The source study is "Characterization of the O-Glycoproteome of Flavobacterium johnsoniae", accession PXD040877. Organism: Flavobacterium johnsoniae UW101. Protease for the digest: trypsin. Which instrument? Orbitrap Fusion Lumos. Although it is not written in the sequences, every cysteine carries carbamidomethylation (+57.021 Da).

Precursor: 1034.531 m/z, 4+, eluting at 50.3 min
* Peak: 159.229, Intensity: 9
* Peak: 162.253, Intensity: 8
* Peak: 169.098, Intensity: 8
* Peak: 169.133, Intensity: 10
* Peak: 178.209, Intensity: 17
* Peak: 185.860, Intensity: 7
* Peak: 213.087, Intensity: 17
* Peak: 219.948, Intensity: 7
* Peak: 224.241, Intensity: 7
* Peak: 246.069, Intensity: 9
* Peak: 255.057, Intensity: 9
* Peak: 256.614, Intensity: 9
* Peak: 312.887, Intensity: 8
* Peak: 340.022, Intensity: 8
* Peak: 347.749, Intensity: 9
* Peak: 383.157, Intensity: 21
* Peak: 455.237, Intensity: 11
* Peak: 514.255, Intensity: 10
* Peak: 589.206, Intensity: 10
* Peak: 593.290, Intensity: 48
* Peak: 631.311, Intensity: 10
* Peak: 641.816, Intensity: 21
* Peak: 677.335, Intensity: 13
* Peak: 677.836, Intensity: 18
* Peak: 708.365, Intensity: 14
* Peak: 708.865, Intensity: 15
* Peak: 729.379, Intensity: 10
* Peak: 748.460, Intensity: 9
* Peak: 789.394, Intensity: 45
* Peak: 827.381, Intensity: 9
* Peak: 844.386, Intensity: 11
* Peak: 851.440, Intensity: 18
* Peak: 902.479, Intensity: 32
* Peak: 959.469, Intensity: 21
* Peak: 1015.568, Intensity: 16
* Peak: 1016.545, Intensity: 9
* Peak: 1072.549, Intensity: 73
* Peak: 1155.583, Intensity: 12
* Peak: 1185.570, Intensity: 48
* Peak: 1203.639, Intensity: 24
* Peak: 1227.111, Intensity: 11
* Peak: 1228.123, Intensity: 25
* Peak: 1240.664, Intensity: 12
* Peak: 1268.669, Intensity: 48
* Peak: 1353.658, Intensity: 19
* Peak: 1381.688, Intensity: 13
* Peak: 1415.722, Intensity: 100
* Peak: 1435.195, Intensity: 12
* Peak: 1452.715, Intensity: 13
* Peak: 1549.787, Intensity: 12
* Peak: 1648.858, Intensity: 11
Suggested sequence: VKN(+0.98)GETVTEIPVPPFTASHIGYNPAVPDSTLLSNFFFK, leaning, 80%
Measured neutral mass: 4134.095 Da
Assigned peaks: y6+ (789.394) | y7+ (902.479) | y8+ (1015.568) | y10+ (1203.639) | y12+ (1415.722) | y12++ (708.365) | b7+ (729.379) | b9+ (959.469) | b10+ (1072.549) | b12+ (1268.669) | b23++ (1227.111) | int(PA) (169.098) | int(PD) (213.087) | int(PDSTL) (514.255) | y12++ M+1 (708.865)